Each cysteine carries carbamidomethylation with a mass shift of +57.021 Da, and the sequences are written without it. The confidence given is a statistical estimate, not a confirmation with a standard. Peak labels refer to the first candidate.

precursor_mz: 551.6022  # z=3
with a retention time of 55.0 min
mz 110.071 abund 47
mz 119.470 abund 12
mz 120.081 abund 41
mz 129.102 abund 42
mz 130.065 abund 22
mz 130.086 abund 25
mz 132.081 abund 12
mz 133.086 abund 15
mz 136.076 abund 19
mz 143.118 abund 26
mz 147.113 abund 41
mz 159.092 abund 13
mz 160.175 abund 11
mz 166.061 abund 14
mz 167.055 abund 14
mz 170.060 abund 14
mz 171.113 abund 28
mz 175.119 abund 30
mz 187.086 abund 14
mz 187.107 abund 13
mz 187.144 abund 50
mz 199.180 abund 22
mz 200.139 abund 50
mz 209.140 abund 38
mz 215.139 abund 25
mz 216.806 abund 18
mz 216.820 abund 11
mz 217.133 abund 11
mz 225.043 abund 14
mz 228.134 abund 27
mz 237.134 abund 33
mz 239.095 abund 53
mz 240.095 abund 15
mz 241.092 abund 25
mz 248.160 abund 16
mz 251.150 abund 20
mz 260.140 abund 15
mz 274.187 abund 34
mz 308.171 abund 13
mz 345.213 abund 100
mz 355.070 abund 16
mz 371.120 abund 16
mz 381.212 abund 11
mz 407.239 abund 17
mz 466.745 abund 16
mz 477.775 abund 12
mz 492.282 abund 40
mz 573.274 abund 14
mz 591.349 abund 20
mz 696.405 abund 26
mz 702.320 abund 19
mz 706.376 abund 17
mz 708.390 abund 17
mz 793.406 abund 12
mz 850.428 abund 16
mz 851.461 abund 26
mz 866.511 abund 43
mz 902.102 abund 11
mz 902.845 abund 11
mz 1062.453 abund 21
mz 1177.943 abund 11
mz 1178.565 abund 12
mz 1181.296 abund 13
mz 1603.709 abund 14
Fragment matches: 147.113 y1 +K; 248.160 y2 +T; 345.213 y3 +P; 492.282 y4 +F; 591.349 y5 +V; 706.376 y6 +D; 793.406 y7 +S; 850.428 y8 +G; 573.274 b4; 702.320 b5 +E; 1062.453 b9; 129.102 y1-18; 130.086 y1-17; 260.140 a2; 120.081 imm(F); 159.092 imm(W)
Assignment: TWREETGSDVFPTK
P(correct): 98%
Chemical formula: C73H109N19O25; Calculated mass: 1651.7842 Da; Precursor error: +0.3 ppm; Share of listed intensity explained: 31%; Backbone bonds with an ion: 10 of 13; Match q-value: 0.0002; From protein: Predicted component of NuA3 histone acetyltransferase complex (A0A0F7SXE5); Protein positions: 219-232; Protein's organism: Phaffia rhodozyma; Precursor neutral mass: 1651.785 Da; Order not fixed by the main ion series: T1-E4
Likely interfering peptide: HVAVPLPDVR/2 at m/z 551.82, with 175.119 y1; 237.134 b2; 274.187 y2; 308.171 b3; 407.239 b4; 696.405 y6; 866.511 y8

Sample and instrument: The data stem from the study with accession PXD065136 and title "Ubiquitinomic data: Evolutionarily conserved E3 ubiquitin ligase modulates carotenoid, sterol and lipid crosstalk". Taxon: Phaffia rhodozyma. Protease for the digest: trypsin. Instrument: Q Exactive HF-X (fragmentation by HCD).